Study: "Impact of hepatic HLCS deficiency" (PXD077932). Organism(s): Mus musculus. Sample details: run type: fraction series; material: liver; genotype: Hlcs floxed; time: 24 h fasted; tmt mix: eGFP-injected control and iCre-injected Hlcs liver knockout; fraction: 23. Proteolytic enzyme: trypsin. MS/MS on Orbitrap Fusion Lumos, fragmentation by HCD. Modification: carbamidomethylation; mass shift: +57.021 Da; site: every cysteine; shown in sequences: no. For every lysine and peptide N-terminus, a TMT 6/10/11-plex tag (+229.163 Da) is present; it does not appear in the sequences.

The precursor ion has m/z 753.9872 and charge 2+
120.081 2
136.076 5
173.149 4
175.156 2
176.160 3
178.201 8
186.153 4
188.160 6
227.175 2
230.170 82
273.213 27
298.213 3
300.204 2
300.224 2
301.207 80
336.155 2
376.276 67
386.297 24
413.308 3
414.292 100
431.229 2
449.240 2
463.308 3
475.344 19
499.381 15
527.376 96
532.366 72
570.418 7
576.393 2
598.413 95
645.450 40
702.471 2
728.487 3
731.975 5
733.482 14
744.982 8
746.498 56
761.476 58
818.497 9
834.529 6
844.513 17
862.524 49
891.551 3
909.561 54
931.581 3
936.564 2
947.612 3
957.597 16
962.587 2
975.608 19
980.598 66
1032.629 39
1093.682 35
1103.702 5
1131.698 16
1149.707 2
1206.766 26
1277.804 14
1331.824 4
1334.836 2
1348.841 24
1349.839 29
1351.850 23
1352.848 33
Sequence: ALLAYTLGVK - 0.99
PTMs: only the fixed ones
Error: +0.8 ppm
Explained intensity: 86%
Bond coverage: 9 of 9
Neutral mass: 1505.960 Da
Peptide ends: one end was not made by the enzyme
Order not shown by the fragments: none
Matched peaks: 376.276 y1+ | 475.344 y2+ | 532.366 y3+ | 645.450 y4+ | 746.498 y5+ | 909.561 y6+ | 980.598 y7+ | 1093.682 y8+ | 1206.766 y9+ | 301.207 b1+ | 414.292 b2+ | 527.376 b3+ | 598.413 b4+ | 761.476 b5+ | 862.524 b6+ | 975.608 b7+ | 1032.629 b8+ | 1131.698 b9+ | 728.487 y5-H2O+ | 891.551 y6-H2O+ | 962.587 y7-H2O+ | 844.513 b6-H2O+ | 957.597 b7-H2O+ | 273.213 a1+ | 386.297 a2+ | 499.381 a3+ | 570.418 a4+ | 733.482 a5+ | 834.529 a6+ | 947.612 a7+ | 1103.702 a9+ | 744.982 precursor-H2O++ | 227.175 internal LL | 298.213 internal LLA | 336.155 internal AYT | 449.240 internal LAYT | 136.076 imm Y | 230.170 cleaved tag